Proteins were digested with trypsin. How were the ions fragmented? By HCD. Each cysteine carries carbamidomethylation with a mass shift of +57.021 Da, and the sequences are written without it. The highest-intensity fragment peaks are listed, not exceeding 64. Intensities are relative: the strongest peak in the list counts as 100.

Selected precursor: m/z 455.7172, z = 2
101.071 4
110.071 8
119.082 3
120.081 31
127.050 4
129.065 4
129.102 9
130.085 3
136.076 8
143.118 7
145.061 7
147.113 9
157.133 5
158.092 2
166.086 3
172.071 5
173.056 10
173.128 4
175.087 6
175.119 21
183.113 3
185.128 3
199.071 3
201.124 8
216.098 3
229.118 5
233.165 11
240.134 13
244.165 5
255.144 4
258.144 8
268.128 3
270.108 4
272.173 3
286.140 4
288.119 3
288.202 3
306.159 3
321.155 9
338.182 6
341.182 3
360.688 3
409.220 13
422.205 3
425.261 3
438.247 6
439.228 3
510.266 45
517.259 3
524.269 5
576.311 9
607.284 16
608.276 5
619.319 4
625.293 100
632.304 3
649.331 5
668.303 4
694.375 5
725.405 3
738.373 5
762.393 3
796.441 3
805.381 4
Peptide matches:
#1 DGIDTAYR [99%]
PTMs: none
Calculated monoisotopic mass: 909.4192 Da
Mass error: +0.7 ppm
Explained intensity: 55%
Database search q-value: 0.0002
Species: Candida albicans
Precursor neutral mass: 909.420 Da
Ions assigned: y5 = 625.29, y4 = 510.27, y1 = 175.12, y5-H2O = 607.28, y3 = 409.22, b2 = 173.06, y2-NH3 = 321.16, Imm-Y = 136.08, a3 = 258.14, int(ID-CO) = 201.12, a2 = 145.06, y2 = 338.18, y6 = 738.37, int(ID) = 229.12, int(DTA-H2O) = 270.11, b3 = 286.14, b3-H2O = 268.13, int(DTA) = 288.12, y6-H2O^2 = 360.69, y1-NH3 = 158.09